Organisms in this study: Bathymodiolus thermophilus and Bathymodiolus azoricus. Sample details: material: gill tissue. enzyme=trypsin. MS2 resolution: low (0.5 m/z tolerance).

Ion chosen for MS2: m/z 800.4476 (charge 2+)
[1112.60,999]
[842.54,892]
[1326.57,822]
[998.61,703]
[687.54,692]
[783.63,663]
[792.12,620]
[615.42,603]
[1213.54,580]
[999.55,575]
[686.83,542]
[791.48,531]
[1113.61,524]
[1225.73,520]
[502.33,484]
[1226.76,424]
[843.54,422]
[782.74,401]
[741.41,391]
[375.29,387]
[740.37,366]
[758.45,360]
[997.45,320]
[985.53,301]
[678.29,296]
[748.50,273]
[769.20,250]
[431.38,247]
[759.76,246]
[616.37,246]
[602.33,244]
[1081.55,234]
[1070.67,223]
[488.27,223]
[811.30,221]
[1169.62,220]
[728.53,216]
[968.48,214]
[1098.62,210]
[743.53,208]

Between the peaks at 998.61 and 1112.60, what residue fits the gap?
The spacing comes out at 113.99. That corresponds to asparagine (N), residue mass 114.04.

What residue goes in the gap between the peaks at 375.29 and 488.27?
Observed 112.98, residue mass 113.08, matched to leucine or isoleucine (L/I).

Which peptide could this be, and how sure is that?
NLM(ox)LNGVNILANAVK (confidence 0.99)

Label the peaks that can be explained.
| m/z | ion |
|---|---|
| 431.38 | y4 |
| 502.33 | y5 |
| 615.42 | y6 |
| 728.53 | y7 |
| 842.54 | y8 |
| 998.61 | y10 |
| 1112.60 | y11 |
| 1225.73 | y12 |
| 686.83 | y13++ |
| 743.53 | y14++ |
| 375.29 | b3 |
| 488.27 | b4 |
| 602.33 | b5 |
| 758.45 | b7 |
| 985.53 | b9 |
| 1098.62 | b10 |
| 1169.62 | b11 |
| 740.37 | b7-H2O |
| 741.41 | b7-NH3 |
| 968.48 | b9-NH3 |
| 1081.55 | b10-NH3 |
| 1070.67 | a10 |
| 791.48 | parent-H2O++ |
| 616.37 | y6 13C |
| 843.54 | y8 13C |
| 1113.61 | y11 13C |
| 1226.76 | y12 13C |

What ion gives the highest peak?
mz=1112.60; ion=y11; description=the last 11 residues (NGVNILANAVK), charge 1+

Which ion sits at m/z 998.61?
m/z 998.61 is identified as y10, representing the last 10 residues (GVNILANAVK), charge 1+.

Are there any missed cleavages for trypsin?
None present.